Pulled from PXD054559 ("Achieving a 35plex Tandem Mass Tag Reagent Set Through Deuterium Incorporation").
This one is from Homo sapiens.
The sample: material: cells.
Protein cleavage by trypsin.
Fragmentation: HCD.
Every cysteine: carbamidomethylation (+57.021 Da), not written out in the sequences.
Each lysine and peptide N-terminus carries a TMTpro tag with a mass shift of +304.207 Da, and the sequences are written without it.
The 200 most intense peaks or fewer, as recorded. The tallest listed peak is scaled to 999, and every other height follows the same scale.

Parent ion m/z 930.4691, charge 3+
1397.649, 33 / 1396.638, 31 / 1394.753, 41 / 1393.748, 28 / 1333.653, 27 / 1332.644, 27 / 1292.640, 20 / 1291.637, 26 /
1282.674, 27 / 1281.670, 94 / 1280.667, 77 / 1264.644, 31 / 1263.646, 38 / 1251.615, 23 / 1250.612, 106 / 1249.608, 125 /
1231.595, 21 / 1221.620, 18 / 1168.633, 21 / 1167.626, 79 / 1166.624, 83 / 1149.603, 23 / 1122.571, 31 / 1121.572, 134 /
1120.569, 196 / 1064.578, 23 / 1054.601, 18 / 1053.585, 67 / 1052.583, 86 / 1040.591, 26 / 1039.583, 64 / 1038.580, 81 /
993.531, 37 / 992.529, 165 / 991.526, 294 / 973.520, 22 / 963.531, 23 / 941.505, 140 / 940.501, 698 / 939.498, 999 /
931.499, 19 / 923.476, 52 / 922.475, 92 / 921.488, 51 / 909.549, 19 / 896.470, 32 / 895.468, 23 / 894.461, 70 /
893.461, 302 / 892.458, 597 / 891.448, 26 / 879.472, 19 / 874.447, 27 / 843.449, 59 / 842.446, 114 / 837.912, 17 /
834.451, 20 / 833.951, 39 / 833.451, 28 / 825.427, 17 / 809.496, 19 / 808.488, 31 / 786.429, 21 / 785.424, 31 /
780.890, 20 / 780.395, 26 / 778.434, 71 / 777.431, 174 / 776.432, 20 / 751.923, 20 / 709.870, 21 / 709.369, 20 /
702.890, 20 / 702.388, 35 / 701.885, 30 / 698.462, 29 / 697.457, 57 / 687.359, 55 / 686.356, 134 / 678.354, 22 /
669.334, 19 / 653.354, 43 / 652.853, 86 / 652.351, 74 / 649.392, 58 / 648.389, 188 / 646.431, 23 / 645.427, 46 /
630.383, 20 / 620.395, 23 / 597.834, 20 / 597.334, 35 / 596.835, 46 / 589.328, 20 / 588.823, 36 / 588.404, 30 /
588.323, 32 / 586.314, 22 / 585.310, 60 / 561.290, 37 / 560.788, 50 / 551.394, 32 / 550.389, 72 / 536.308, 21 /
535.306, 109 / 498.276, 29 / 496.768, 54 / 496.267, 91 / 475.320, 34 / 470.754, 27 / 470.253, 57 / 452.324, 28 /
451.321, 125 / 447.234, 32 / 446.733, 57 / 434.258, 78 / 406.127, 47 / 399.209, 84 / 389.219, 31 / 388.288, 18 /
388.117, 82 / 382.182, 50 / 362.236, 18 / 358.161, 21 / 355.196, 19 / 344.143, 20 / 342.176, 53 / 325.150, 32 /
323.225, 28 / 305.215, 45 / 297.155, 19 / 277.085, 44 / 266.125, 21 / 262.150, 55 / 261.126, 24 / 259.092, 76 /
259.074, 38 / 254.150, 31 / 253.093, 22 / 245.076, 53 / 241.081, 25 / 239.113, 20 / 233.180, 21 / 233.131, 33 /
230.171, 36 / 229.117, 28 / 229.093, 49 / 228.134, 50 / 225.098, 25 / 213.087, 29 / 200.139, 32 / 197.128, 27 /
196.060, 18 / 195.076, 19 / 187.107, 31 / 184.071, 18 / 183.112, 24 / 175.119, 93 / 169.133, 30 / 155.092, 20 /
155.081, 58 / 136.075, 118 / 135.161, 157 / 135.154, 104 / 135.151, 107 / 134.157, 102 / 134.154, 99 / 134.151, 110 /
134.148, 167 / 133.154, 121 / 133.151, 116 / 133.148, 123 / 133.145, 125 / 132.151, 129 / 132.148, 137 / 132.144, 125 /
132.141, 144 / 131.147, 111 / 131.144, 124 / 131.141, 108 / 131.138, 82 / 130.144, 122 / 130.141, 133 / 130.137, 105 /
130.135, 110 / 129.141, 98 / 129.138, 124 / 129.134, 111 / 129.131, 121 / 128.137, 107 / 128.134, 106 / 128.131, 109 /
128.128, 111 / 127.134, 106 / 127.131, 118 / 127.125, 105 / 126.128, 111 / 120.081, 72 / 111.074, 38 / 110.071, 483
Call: ETIEDVEEM[+15.9949]LNNLPGVTSVHSR (confidence 99%)
Modified residues: oxidation on M9; Chemical formula: C111[13C]7H194N30[15N]2O43S; Calculated mass: 2788.3874 Da; Share of listed intensity explained: 83%; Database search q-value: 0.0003; Protein match: 26S proteasome non-ATPase regulatory subunit 13 (PSMD13, Q9UNM6); Protein positions: 133-154; Precursor neutral mass: 2788.385 Da
Identified fragments: imm H at 110.071; imm H 13C at 111.074; reporter at 126.128; reporter at 127.125; reporter at 127.131; reporter at 127.134; reporter at 128.128; reporter at 128.131; reporter at 128.134; reporter at 128.137; reporter at 129.131; reporter at 129.134; reporter at 129.138; reporter at 129.141; reporter at 130.135; reporter at 130.137; reporter at 130.141; reporter at 130.144; reporter at 131.138; reporter at 131.141; reporter at 131.144; reporter at 131.147; reporter at 132.141; reporter at 132.144; reporter at 132.148; reporter at 132.151; reporter at 133.145; reporter at 133.148; reporter at 133.151; reporter at 133.154; reporter at 134.148; reporter at 134.151; reporter at 134.154; reporter at 134.157; reporter at 135.151; reporter at 135.154; reporter at 135.161; PG internal at 155.081; y1 at 175.119; SV internal at 187.107; LN-CO internal at 200.139; HS internal at 225.098; LN internal at 228.134; NN internal at 229.093; VE internal at 229.117; M[+15.9949]L-CO internal at 233.131; EE-H2O internal at 241.081; ED internal at 245.076; PGV internal at 254.150; EM[+15.9949]-H2O internal at 259.074; EE internal at 259.092; M[+15.9949]L internal at 261.126; y2 at 262.150; EM[+15.9949] internal at 277.085; whole tag at 305.215; LNN internal at 342.176; EDV internal at 344.143; PGVT internal at 355.196; IED internal at 358.161; y3-NH3 at 382.182; EEM[+15.9949]-H2O internal at 388.117; y3 at 399.209; EEM[+15.9949] internal at 406.127; b1 at 434.258; y9++ at 470.253; y9++ 13C at 470.754; y4 at 498.276; b2 at 535.306; b2 13C at 536.308; y5 at 585.310; y5 13C at 586.314; a3 at 620.395; b3-H2O at 630.383; b3 at 648.389; b3 13C at 649.392; y6-NH3 at 669.334; y6 at 686.356; y6 13C at 687.359; b4 at 777.431; b4 13C at 778.434; y7 at 785.424; y7 13C at 786.429; y8-NH3 at 825.427; y8 at 842.446; y8 13C at 843.449; b5-H2O at 874.447; b5 at 892.458; b5 13C at 893.461; b5 13C2 at 894.461; b5 13C3 at 895.468; y9-H2O at 921.488; y9-NH3 at 922.475; y9-NH3 13C at 923.476; y9 at 939.498; y9 13C at 940.501; y9 13C2 at 941.505; a6 at 963.531; b6-H2O at 973.520; b6 at 991.526; b6 13C at 992.529; b6 13C2 at 993.531; y10 at 1052.583; y10 13C at 1053.585; b7 at 1120.569; b7 13C at 1121.572; b7 13C2 at 1122.571; y11-NH3 at 1149.603; y11 at 1166.624; y11 13C at 1167.626; y11 13C2 at 1168.633; a8 at 1221.620; b8-H2O at 1231.595; b8 at 1249.608; b8 13C at 1250.612; b8 13C2 at 1251.615; y12-NH3 at 1263.646; y12-NH3 13C at 1264.644; y12 at 1280.667; y12 13C at 1281.670; y12 13C2 at 1282.674; b9-CH4SO at 1332.644; b9-CH4SO 13C at 1333.653; y13 at 1393.748; y13 13C at 1394.753; b9 at 1396.638; b9 13C at 1397.649